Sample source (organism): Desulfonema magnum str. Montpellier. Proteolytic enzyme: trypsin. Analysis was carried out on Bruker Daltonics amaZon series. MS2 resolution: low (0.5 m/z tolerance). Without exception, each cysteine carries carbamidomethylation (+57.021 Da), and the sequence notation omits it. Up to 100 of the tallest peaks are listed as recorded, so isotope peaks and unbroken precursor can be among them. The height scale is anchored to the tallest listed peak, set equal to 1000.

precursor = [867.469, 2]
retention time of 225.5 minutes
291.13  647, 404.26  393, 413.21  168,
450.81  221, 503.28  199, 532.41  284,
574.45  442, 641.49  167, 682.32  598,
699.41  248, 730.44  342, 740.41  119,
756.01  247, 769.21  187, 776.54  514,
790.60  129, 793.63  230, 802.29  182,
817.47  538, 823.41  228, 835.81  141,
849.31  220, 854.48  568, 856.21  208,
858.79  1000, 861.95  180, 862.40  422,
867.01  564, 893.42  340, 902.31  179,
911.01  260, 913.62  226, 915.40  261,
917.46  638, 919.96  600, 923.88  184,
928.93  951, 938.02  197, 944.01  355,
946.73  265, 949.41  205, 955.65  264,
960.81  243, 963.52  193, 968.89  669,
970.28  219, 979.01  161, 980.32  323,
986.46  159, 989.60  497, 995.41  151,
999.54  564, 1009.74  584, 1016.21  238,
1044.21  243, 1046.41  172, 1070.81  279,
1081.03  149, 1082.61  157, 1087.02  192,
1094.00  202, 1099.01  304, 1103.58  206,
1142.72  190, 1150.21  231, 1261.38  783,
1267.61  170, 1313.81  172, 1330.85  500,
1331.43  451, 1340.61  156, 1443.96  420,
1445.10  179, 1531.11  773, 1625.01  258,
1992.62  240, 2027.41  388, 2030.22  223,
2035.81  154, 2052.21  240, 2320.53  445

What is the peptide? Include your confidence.
* VDLITVFESVGAVLSGK	secure, 99%

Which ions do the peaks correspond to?
291.13,y3
404.26,y4
503.28,y5
574.45,y6
730.44,y8
817.47,y9
946.73,y10
641.49,b6
917.46,b8
1103.58,b10
1330.85,b13
1443.96,b14
1531.11,b15
986.46,b9-H2O
1142.72,b11-H2O
413.21,a4
858.79,p-H2O²⁺
1445.10,b14 M+1

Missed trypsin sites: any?
No, none.

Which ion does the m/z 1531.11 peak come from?
m/z 1531.11 represents b15, namely the first 15 residues (VDLITVFESVGAVLS), charge 1+.

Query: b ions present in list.
b6, b8, b10, b13, b14 and b15.